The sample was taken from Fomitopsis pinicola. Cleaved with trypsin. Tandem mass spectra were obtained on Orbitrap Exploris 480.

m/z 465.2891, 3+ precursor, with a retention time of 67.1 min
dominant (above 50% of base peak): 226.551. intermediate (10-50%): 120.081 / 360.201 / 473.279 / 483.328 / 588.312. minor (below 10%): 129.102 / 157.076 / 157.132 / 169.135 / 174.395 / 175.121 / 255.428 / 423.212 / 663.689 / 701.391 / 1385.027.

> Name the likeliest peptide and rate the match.
KAAVIPLLDLGQR (high)

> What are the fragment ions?
b5 = 483.328; y5 = 588.312; y3 = 360.201; y4 = 473.279; y6 = 701.391; y1 = 175.121

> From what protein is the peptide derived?
Putative NADH-ubiquinone oxidoreductase 24 kDa subunit mitochondrial (DAEQUDRAFT_674610, A0A165N9L6, Daedalea quercina), residues 69 to 81 (shared; other genes: 1).

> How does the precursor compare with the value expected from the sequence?
Calculated m/z: 465.2890; error: +0.1 ppm.